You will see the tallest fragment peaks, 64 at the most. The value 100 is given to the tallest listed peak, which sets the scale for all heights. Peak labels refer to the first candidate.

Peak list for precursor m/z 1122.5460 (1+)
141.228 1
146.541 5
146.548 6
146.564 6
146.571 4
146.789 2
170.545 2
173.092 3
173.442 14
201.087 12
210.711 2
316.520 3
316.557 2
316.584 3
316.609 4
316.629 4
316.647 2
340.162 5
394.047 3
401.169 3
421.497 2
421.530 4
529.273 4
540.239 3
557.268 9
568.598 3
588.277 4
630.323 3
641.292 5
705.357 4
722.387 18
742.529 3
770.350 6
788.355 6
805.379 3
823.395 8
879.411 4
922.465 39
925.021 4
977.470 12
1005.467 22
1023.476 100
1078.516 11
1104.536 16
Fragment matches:
722.387	y_6
922.465	y_8 +AE
201.087	b_2 +AE
401.169	b_4 +AE
557.268	b_5 +R
805.379	b_7 +TF
1005.467	b_9 +AE
705.357	y_6-NH3
540.239	b_5-NH3
641.292	b_6-NH3
788.355	b_7-NH3
173.092	a_2
529.273	a_5
977.470	a_9
1104.536	p-H2O
ID: AEAERTFAEV (99%)
Error: +3.0 ppm | Intensity explained: 42% | Cleavages seen: 5 of 9 | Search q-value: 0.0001 | Protein: Laminin subunit gamma-1 (LAMC1, P11047) | Residues: 1445-1454 | Organism: Homo sapiens | Measured neutral mass: 1121.539 Da | Stretches of unproven order: A1-E2, A3-E4, T6-F7, A8-E9

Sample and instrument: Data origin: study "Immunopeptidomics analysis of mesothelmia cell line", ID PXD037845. The biological source of the sample is Homo sapiens. There was no protease digestion in this experiment. Spectra were acquired on Orbitrap Fusion.